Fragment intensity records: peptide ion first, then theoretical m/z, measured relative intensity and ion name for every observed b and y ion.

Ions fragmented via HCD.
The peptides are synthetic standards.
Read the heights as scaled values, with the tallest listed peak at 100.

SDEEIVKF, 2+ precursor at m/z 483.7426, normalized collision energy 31
pk 166.086 84 [y1]
pk 203.066 71 [b2]
pk 294.181 100 [y2]
pk 332.109 18 [b3]
pk 393.250 30 [y3]
pk 461.151 33 [b4]
pk 506.334 17 [y4]
pk 574.235 13 [b5]
pk 635.376 18 [y5]
pk 764.419 16 [y6]

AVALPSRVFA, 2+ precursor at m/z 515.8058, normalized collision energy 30
pk 171.113 21 [b2]
pk 237.123 1 [y2]
pk 242.150 45 [b3]
pk 338.692 16 [y6++]
pk 355.234 4 [b4]
pk 395.235 3 [y7++]
pk 579.325 2 [y5]
pk 676.378 100 [y6]
pk 789.462 12 [y7]
pk 794.488 3 [b8]
pk 860.499 41 [y8]

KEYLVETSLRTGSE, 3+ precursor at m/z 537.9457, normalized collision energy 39
pk 148.060 100 [y1]
pk 235.092 25 [y2]
pk 258.145 40 [b2]
pk 393.162 6 [y4]
pk 421.208 26 [b3]
pk 490.238 9 [y9++]
pk 534.292 60 [b4]
pk 549.263 38 [y5]
pk 633.361 40 [b5]
pk 662.347 59 [y6]
pk 749.379 75 [y7]
pk 762.403 13 [b6]
pk 850.427 70 [y8]
pk 979.469 17 [y9]

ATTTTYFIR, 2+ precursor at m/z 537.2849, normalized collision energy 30
pk 173.092 40 [b2]
pk 175.119 14 [y1]
pk 274.140 1 [b3]
pk 288.203 9 [y2]
pk 350.195 2 [y5++]
pk 400.719 2 [y6++]
pk 435.271 31 [y3]
pk 451.243 3 [y7++]
pk 501.766 4 [y8++]
pk 598.335 55 [y4]
pk 699.382 89 [y5]
pk 800.430 76 [y6]
pk 901.478 100 [y7]
pk 1002.525 4 [y8]

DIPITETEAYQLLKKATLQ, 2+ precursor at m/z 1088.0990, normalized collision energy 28
pk 147.076 7 [y1]
pk 229.118 3 [b2]
pk 260.160 5 [y2]
pk 326.171 11 [b3]
pk 361.208 1 [y3]
pk 432.245 2 [y4]
pk 439.255 4 [b4]
pk 540.303 2 [b5]
pk 560.340 7 [y5]
pk 688.435 9 [y6]
pk 753.930 2 [y13++]
pk 770.393 2 [b7]
pk 801.519 7 [y7]
pk 818.451 2 [y14++]
pk 868.975 12 [y15++]
pk 899.436 2 [b8]
pk 907.999 5 [b16++]
pk 914.603 5 [y8]
pk 958.522 4 [b17++]
pk 970.473 4 [b9]
pk 974.044 100 [y17++]
pk 1015.064 8 [b18++]
pk 1030.586 7 [y18++]
pk 1042.662 4 [y9]
pk 1205.725 6 [y10]
pk 1276.762 4 [y11]
pk 1374.679 1 [b12]
pk 1405.805 2 [y12]

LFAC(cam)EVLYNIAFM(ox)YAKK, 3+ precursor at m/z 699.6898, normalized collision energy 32
pk 147.113 21 [y1]
pk 261.160 100 [b2]
pk 275.208 17 [y2]
pk 332.197 18 [b3]
pk 346.245 9 [y3]
pk 437.728 5 [y7++]
pk 509.308 15 [y4]
pk 551.292 10 [y9++]
pk 632.823 19 [y10++]
pk 656.344 17 [y5]
pk 689.365 20 [y11++]
pk 720.339 21 [b6]
pk 738.900 23 [y12++]
pk 803.412 74 [y6]
pk 833.423 14 [b7]
pk 874.449 76 [y7]
pk 883.436 42 [y14++]
pk 918.955 79 [y15++]
pk 987.533 24 [y8]
pk 992.489 20 [y16++]
pk 996.486 8 [b8]
pk 1101.576 47 [y9]
pk 1110.529 5 [b9]
pk 1264.639 45 [y10]
pk 1377.724 25 [y11]
pk 1476.792 9 [y12]

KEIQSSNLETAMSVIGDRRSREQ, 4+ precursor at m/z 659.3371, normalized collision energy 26
pk 147.076 100 [y1]
pk 277.823 40 [y6+++]
pk 416.231 40 [y6++]
pk 651.847 40 [y11++]
pk 712.687 40 [y19+++]
pk 717.368 40 [y12++]
pk 752.886 40 [y13++]
pk 755.373 60 [y20+++]
pk 787.394 40 [b7]
pk 793.068 80 [y21+++]
pk 803.410 60 [y14++]
pk 836.082 60 [y22+++]
pk 867.931 20 [y15++]

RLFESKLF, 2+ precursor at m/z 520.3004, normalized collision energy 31
pk 166.086 12 [y1]
pk 270.192 2 [b2]
pk 279.170 22 [y2]
pk 381.219 4 [b6++]
pk 407.265 3 [y3]
pk 417.261 7 [b3]
pk 437.761 67 [b7++]
pk 494.297 2 [y4]
pk 546.303 31 [b4]
pk 633.336 48 [b5]
pk 761.430 100 [b6]
pk 874.515 6 [b7]

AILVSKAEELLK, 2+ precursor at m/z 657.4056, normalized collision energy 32
pk 147.113 39 [y1]
pk 185.128 89 [b2]
pk 260.197 24 [y2]
pk 298.213 94 [b3]
pk 373.281 11 [y3]
pk 397.281 12 [b4]
pk 415.753 4 [y7++]
pk 459.269 20 [y8++]
pk 484.313 6 [b5]
pk 502.324 11 [y4]
pk 508.803 26 [y9++]
pk 565.345 82 [y10++]
pk 612.408 3 [b6]
pk 621.887 11 [y11++]
pk 631.366 10 [y5]
pk 683.445 4 [b7]
pk 702.403 34 [y6]
pk 812.488 5 [b8]
pk 830.498 25 [y7]
pk 917.530 100 [y8]
pk 941.530 14 [b9]
pk 1016.599 54 [y9]
pk 1054.614 10 [b10]
pk 1129.683 39 [y10]
pk 1167.698 5 [b11]

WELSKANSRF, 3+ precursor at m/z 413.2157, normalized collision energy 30
pk 166.086 13 [y1]
pk 297.653 1 [y5++]
pk 316.129 7 [b2]
pk 322.187 5 [y2]
pk 322.674 1 [b5++]
pk 358.192 2 [b6++]
pk 361.701 28 [y6++]
pk 405.217 58 [y7++]
pk 409.219 19 [y3]
pk 429.213 3 [b3]
pk 461.759 37 [y8++]
pk 523.262 50 [y4]
pk 526.280 42 [y9++]
pk 594.299 100 [y5]
pk 722.394 17 [y6]
pk 809.426 33 [y7]

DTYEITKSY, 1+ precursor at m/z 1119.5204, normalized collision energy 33
pk 217.082 13 [b2]
pk 269.113 4 [y2]
pk 380.145 35 [b3]
pk 397.208 30 [y3]
pk 498.256 25 [y4]
pk 509.188 100 [b4]
pk 611.340 7 [y5]
pk 622.272 14 [b5]
pk 723.320 11 [b6]
pk 740.383 3 [y6]
pk 938.447 12 [b8]
pk 1004.494 1 [y8]

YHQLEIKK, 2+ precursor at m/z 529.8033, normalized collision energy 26
pk 147.113 31 [y1]
pk 275.208 14 [y2]
pk 301.130 100 [b2]
pk 388.292 14 [y3]
pk 429.188 22 [b3]
pk 448.272 83 [y7++]
pk 517.334 8 [y4]
pk 542.272 8 [b4]
pk 630.419 21 [y5]
pk 671.315 24 [b5]
pk 758.477 87 [y6]
pk 784.399 31 [b6]
pk 895.536 4 [y7]
pk 912.494 11 [b7]

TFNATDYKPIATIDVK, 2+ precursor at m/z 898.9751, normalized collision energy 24
pk 147.113 21 [y1]
pk 246.181 78 [y2]
pk 249.123 14 [b2]
pk 361.208 15 [y3]
pk 434.203 20 [b4]
pk 575.340 18 [y5]
pk 646.377 20 [y6]
pk 650.278 16 [b6]
pk 717.896 22 [y13++]
pk 774.917 53 [y14++]
pk 776.388 42 [b14++]
pk 813.341 31 [b7]
pk 825.922 18 [b15++]
pk 856.514 100 [y8]
pk 941.436 20 [b8]
pk 984.609 22 [y9]
pk 1147.672 63 [y10]
pk 1222.610 13 [b11]
pk 1262.699 39 [y11]
pk 1363.747 35 [y12]
pk 1551.769 89 [b14]
pk 1650.837 14 [b15]

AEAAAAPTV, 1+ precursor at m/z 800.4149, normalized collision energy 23
pk 219.134 1 [y2]
pk 272.124 5 [b3]
pk 316.187 64 [y3]
pk 343.161 8 [b4]
pk 387.224 24 [y4]
pk 414.198 29 [b5]
pk 458.261 4 [y5]
pk 485.235 100 [b6]
pk 529.298 2 [y6]
pk 582.288 3 [b7]
pk 600.335 2 [y7]
pk 683.336 4 [b8]